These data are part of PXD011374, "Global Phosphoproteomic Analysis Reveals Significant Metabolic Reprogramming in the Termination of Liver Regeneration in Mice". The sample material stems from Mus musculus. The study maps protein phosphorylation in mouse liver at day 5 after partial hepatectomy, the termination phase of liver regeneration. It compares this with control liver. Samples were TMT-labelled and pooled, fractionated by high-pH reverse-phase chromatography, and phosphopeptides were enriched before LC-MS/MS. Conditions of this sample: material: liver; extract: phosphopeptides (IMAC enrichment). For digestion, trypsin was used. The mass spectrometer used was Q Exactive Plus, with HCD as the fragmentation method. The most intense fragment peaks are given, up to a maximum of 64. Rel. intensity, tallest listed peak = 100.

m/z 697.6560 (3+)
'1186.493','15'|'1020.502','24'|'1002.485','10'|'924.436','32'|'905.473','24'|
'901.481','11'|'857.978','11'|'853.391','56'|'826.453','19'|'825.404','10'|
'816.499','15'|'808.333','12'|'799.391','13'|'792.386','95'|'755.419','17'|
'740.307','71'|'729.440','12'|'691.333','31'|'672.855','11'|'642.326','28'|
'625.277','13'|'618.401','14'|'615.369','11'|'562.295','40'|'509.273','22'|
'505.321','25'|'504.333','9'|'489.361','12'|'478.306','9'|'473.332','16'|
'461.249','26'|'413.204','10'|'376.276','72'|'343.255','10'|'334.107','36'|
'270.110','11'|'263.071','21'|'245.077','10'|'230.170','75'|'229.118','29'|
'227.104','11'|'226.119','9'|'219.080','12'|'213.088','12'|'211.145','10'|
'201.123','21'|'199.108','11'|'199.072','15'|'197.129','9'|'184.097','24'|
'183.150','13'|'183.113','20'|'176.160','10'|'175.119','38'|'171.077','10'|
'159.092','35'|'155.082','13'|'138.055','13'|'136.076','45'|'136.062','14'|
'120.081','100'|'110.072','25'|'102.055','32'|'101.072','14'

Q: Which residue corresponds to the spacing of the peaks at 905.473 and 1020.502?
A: The separation is 115.029, consistent with aspartate (D) at residue mass 115.027.

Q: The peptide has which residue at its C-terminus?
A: R, that is, arginine.

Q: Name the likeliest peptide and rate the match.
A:
1. [+229.1629]-S[+79.9663]LDDIAM[+15.9949]DLTETGTQR [0.98]

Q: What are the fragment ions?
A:
ion	m/z
imm. Q	101.072
imm. E	102.055
y1	175.119
intact tag	230.170
int(AM[+15.9949]D)	334.107
y4	461.249
y5	562.295
b3	625.277
b4-H3PO4	642.326
y6	691.333
b4	740.307
b5-H3PO4	755.419
y7	792.386
b6-H3PO4	826.453
b5	853.391
y8	905.473
b6	924.436
y9-H2O	1002.485
y9	1020.502
b8	1186.493

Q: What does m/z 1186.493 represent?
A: The annotation at m/z 1186.493 is b8, which stands for the first 8 residues (SLDDIAMD), charge 1+.

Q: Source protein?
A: FERM domain-containing protein 4B (Frmd4b, Q920B0), residues 372 to 387.